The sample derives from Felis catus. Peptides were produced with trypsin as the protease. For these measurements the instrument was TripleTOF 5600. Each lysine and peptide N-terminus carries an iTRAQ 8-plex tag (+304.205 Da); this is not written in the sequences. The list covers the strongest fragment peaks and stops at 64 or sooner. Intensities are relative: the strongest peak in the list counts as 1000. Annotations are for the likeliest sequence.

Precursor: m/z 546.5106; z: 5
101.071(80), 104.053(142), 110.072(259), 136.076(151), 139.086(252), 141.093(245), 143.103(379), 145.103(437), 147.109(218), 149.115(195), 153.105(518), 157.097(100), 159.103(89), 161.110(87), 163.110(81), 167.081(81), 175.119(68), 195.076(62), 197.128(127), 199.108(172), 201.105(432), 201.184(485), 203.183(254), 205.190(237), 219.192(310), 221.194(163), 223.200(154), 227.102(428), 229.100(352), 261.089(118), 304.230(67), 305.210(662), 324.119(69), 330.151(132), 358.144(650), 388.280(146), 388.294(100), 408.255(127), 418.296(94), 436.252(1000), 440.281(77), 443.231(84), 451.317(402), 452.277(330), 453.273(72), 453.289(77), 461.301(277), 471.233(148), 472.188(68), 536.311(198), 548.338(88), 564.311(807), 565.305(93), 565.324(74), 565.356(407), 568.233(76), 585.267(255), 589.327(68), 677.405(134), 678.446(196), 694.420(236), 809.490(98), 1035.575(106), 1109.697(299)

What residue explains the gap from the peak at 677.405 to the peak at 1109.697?
The residue matching the gap of 432.292 is lysine (K) with an iTRAQ 8-plex tag, residue mass 432.300.

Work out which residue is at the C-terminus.
Lysine (K).

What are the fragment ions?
[(451.317, "y1"), (565.356, "y2"), (678.446, "y3"), (809.490, "y4"), (1035.575, "y6"), (436.252, "b1"), (564.311, "b2"), (677.405, "b3"), (1109.697, "b4"), (548.338, "y2-NH3"), (408.255, "a1"), (536.311, "a2"), (358.144, "PME internal"), (472.188, "NPEM internal"), (585.267, "PMEIN internal"), (101.071, "imm. Q"), (104.053, "imm. M"), (305.210, "whole tag")]

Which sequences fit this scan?
MQLKPMEINPEMLNK - near certain, 99%